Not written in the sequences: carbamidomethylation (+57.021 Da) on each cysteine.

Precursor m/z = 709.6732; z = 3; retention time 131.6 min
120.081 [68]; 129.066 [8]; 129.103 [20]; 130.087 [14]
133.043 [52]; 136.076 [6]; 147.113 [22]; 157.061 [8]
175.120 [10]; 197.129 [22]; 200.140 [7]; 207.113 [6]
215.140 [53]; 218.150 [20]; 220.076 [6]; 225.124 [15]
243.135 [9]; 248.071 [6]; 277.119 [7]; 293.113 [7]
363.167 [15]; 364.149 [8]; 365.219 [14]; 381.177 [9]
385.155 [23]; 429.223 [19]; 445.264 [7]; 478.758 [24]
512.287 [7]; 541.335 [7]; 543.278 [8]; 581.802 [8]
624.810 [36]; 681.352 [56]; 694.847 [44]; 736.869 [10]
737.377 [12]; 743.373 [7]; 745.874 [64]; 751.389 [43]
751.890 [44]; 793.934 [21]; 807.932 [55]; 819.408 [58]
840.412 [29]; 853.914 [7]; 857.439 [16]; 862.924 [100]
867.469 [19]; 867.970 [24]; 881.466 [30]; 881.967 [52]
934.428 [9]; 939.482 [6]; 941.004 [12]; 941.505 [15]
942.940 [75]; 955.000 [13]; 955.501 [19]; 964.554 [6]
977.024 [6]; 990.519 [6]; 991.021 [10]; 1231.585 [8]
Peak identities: [(175.120, "y1 +R"), (445.264, "y3 +NR"), (857.439, "y6 +PWE"), (429.223, "y6++"), (478.758, "y7++ +V"), (543.278, "y8++ +E"), (624.810, "y9++ +Y"), (681.352, "y10++ +I"), (745.874, "y11++ +E"), (819.408, "y12++ +F"), (862.924, "y13++ +S"), (942.940, "y14++ +C"), (243.135, "b2 +Q(+0.98)L"), (840.412, "y6-NH3"), (939.482, "y7-NH3"), (1231.585, "y9-NH3"), (736.869, "y11-H2O++"), (853.914, "y13-H2O++"), (934.428, "y14-NH3++"), (225.124, "b2-H2O"), (385.155, "b3-H2O"), (215.140, "a2"), (197.129, "internal-VP"), (220.076, "internal-CS-CO"), (248.071, "internal-CS"), (277.119, "internal-FE"), (293.113, "internal-YE"), (364.149, "internal-SFE"), (120.081, "immonium F"), (133.043, "immonium C(cam)"), (136.076, "immonium Y"), (737.377, "y11-H2O++ M+1")]
Possible peptides:
1. Q(+0.98)LCSFEIYEVPWENRR | near certain, 99%
Modifications: deamidation on Q1; Molecular formula: C95H139N25O29S; Matched intensity: 59%; Backbone bonds with an ion: 11 of 15; Precursor neutral mass: 2125.998 Da; Order not shown by the fragments: Q1-L2, P11-E13, N14-R15

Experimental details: The sample analysed here came from Homo sapiens. Sample details: material: stimulated saliva; extract: LysC and trypsin digest; method: nano-LC C18 reversed phase, Q Exactive HF, top12 DDA HCD. The proteins underwent trypsin digestion. Precursor fragmentation: HCD.